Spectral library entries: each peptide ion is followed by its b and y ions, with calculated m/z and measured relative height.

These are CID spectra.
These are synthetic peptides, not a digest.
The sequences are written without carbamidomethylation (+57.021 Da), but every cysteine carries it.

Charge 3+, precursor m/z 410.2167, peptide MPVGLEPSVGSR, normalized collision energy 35
175.119 3 y1
209.624 7 y4 2+
229.101 3 b2
253.140 1 y5 2+
262.151 17 y2
301.666 100 y6 2+
319.172 46 y3
328.169 11 b3
366.188 10 y7 2+
385.190 12 b4
418.241 14 y4
422.730 1 y8 2+
451.241 2 y9 2+
498.274 25 b5
500.775 3 y10 2+
505.273 12 y5
549.301 16 y11 2+
602.326 26 y6
627.317 58 b6
724.370 1 b7
731.368 1 y7
811.402 8 b8
844.452 1 y8

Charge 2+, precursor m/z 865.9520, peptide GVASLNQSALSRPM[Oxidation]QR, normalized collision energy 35
303.178 7 y2
315.166 3 b4
428.250 6 b5
450.213 2 y3
531.280 4 y9 2+
542.293 5 b6
547.266 40 y4
595.309 4 y10 2+
641.349 3 b13 2+
652.330 14 y11 2+
670.352 24 b7
703.367 5 y5
752.388 9 y13 2+
757.384 7 b8
787.907 8 y14 2+
790.399 21 y6
828.421 7 b9
837.441 6 y15 2+
903.483 2 y7
941.505 9 b10
974.520 3 y8
1028.537 5 b11
1061.552 4 y9
1184.638 100 b12
1189.611 3 y10
1281.691 1 b13
1303.654 1 y11
1428.726 3 b14
1556.785 20 b15
1574.807 7 y14

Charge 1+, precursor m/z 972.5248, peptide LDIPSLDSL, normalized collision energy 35
334.161 1 y3
342.202 1 b3
439.255 1 b4
447.245 1 y4
526.287 6 b5
534.277 1 y5
631.330 100 y6
639.371 11 b6
744.414 17 y7
754.398 14 b7
841.430 17 b8
859.441 2 y8

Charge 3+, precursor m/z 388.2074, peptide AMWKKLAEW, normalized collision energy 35
203.085 21 b2
205.097 42 y1
259.133 2 b4 2+
323.181 5 b5 2+
334.140 3 y2
379.723 42 b6 2+
387.729 2 y6 2+
389.164 1 b3
405.177 3 y3
415.241 5 b7 2+
479.763 99 b8 2+
480.769 100 y7 2+
517.259 70 b4
518.261 33 y4
546.289 27 y8 2+
645.354 2 b5
646.356 3 y5
758.438 3 b6
774.451 1 y6
829.475 1 b7

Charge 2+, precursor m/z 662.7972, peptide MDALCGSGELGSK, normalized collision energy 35
234.145 2 y2
247.075 10 b2
291.166 9 y3
318.112 36 b3
339.177 1 y7 2+
404.250 12 y4
431.196 15 b4
447.703 8 y9 2+
504.245 4 y10 2+
533.293 4 y5
539.763 9 y11 2+
590.314 16 y6
591.227 22 b5
597.277 3 y12 2+
648.248 3 b6
677.346 10 y7
734.368 67 y8
735.280 25 b7
792.302 1 b8
894.399 100 y9
921.344 6 b9
1007.483 19 y10
1034.428 9 b10
1078.520 12 y11
1091.450 2 b11
1178.482 3 b12
1193.547 3 y12

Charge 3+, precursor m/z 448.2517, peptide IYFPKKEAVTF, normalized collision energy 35
166.086 15 y1
267.134 4 y2
277.155 22 b2
325.189 1 b5 2+
366.202 3 y3
389.237 1 b6 2+
424.223 5 b3
437.239 2 y4
453.758 1 b7 2+
460.266 5 y8 2+
489.276 1 b8 2+
521.276 1 b4
533.800 100 y9 2+
538.811 1 b9 2+
566.282 2 y5
589.334 37 b10 2+
615.332 73 y10 2+
649.371 1 b5
694.377 1 y6
777.466 1 b6
822.472 1 y7
906.508 1 b7
919.525 1 y8
1066.593 1 y9

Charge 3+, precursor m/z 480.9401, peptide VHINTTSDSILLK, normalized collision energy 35
147.113 2 y1
187.144 1 y3 2+
232.634 1 b4 2+
237.135 2 b2
243.686 1 y4 2+
260.197 5 y2
283.158 2 b5 2+
287.202 1 y5 2+
333.682 60 b6 2+
344.716 4 y6 2+
350.219 3 b3
373.281 6 y3
377.198 6 b7 2+
388.232 32 y7 2+
434.712 5 b8 2+
438.755 7 y8 2+
464.262 3 b4
486.365 3 y4
489.279 1 y9 2+
534.770 3 b10 2+
546.301 1 y10 2+
565.309 10 b5
573.397 10 y5
591.312 11 b11 2+
602.843 1 y11 2+
666.357 14 b6
671.372 1 y12 2+
688.424 23 y6
753.389 2 b7
775.456 100 y7
868.416 1 b8
876.504 2 y8
955.448 1 b9
1068.532 1 b10
1181.616 1 b11

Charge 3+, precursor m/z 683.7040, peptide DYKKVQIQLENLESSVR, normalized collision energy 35
268.147 1 b4 2+
274.187 2 y2
279.098 7 b2
289.151 1 y5 2+
345.693 3 y6 2+
361.219 11 y3
381.711 2 b6 2+
402.714 4 y7 2+
407.193 4 b3
438.253 4 b7 2+
448.251 53 y4
467.235 7 y8 2+
502.282 15 b8 2+
523.777 3 y9 2+
535.287 10 b4
577.294 100 y5
587.807 16 y10 2+
623.346 34 b10 2+
634.356 27 b5
644.349 18 y11 2+
690.378 26 y6
708.378 8 y12 2+
736.909 37 b12 2+
762.414 12 b6
801.430 26 b13 2+
804.421 88 y7
821.960 31 y14 2+
844.946 6 b14 2+
875.499 26 b7
886.007 47 y15 2+
888.462 5 b15 2+
933.464 69 y8
937.997 5 b16 2+
967.539 5 y16 2+
1003.557 12 b8
1046.548 51 y9
1116.641 6 b9
1174.606 10 y10
1245.684 3 b10
1287.690 1 y11
1514.817 1 y13

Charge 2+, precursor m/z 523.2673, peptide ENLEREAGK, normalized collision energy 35
147.113 1 y1
202.611 2 y4 2+
204.134 25 y2
244.093 22 b2
275.171 50 y3
280.661 2 y5 2+
345.182 5 y6 2+
357.177 10 b3
386.185 12 b6 2+
401.725 27 y7 2+
404.214 20 y4
421.704 12 b7 2+
450.215 26 b8 2+
458.746 100 y8 2+
486.219 39 b4
560.315 57 y5
642.321 28 b5
689.358 46 y6
771.363 80 b6
802.442 40 y7
842.400 46 b7
899.422 63 b8
916.485 8 y8